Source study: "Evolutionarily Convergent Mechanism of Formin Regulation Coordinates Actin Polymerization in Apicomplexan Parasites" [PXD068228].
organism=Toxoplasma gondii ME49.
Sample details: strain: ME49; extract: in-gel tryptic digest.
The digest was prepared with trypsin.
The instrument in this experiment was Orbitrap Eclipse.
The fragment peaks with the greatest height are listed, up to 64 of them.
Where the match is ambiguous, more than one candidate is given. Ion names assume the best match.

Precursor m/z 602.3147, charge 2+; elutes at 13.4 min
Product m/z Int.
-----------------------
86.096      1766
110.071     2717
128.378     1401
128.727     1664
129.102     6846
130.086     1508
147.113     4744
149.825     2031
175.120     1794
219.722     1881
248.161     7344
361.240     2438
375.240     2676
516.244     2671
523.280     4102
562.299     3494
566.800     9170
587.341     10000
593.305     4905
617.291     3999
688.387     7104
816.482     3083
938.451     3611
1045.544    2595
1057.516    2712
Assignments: 147.113 y1, 248.161 y2, 361.240 y3, 587.341 y5, 688.387 y6, 816.482 y7, 1045.544 y9, 523.280 y9^2, 566.800 y10^2, 516.244 b5, 617.291 b6, 1057.516 b10, 129.102 y1-H2O, 130.086 y1-NH3, 938.451 b9-H2O, 593.305 precursor-H2O^2, 86.096 L/I immonium
Interpretation: ASNDKTPELTK (confident)
PTMs: none | Monoisotopic mass: 1202.6143 Da | Error: +0.5 ppm | Explained intensity: 82% | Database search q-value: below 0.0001 | Taxon: Toxoplasma gondii | Neutral mass: 1202.615 Da | Stretches of unproven order: N3-D4, P7-E8